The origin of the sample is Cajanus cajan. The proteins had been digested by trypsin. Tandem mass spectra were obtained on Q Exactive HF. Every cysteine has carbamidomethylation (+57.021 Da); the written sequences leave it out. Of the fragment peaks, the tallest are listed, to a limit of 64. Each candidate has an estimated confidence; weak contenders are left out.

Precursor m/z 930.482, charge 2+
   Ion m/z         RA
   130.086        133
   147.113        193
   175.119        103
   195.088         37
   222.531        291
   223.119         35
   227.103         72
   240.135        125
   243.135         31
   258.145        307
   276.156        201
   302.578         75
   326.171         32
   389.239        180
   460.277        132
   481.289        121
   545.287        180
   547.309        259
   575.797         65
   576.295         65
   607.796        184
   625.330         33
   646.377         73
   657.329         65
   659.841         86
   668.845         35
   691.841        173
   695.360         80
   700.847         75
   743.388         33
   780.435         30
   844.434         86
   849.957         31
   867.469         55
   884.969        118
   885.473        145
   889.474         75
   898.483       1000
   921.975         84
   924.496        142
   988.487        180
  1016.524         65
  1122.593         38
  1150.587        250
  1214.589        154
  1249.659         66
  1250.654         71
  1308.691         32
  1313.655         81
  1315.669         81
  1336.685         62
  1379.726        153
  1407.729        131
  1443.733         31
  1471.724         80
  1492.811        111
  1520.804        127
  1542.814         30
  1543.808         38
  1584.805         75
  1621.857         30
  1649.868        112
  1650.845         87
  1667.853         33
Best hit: M[Oxidation]R[Methyl]INPTTSGPEVSALEK
Probability correct: 0.85
Modifications: oxidation on M1 and methylation on R2
Molecular formula: C78H134N22O28S
Theoretical neutral mass: 1858.9459 Da
Intensity explained: 73%
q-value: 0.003
Order not fixed by the main ion series: M1-R2, I3-N4, P5-T6, S8-G9, P10-E11
Peaks accounted for:
mz,ion
147.113,y1
276.156,y2
389.239,y3
460.277,y4
547.309,y5
646.377,y6
1016.524,y10
1315.669,y13
1542.814,y15
545.287,b4
743.388,b6
844.434,b7
988.487,b9
1214.589,b11
607.796,b11++
1313.655,b12
657.329,b12++
700.847,b13++
1471.724,b14
1584.805,b15
130.086,y1-NH3
258.145,y2-H2O
481.289,b4-CH4SO
780.435,b7-CH4SO
867.469,b8-CH4SO
924.496,b9-CH4SO
1150.587,b11-CH4SO
1249.659,b12-CH4SO
1336.685,b13-CH4SO
691.841,b13-H2O++
1407.729,b14-CH4SO
1520.804,b15-CH4SO
1443.733,a14
898.483,precursor-CH4SO++
921.975,precursor-NH3++
227.103,internal PE
243.135,internal LE
326.171,internal PEV
1250.654,b12-CH4SO 13C
1543.808,y15 13C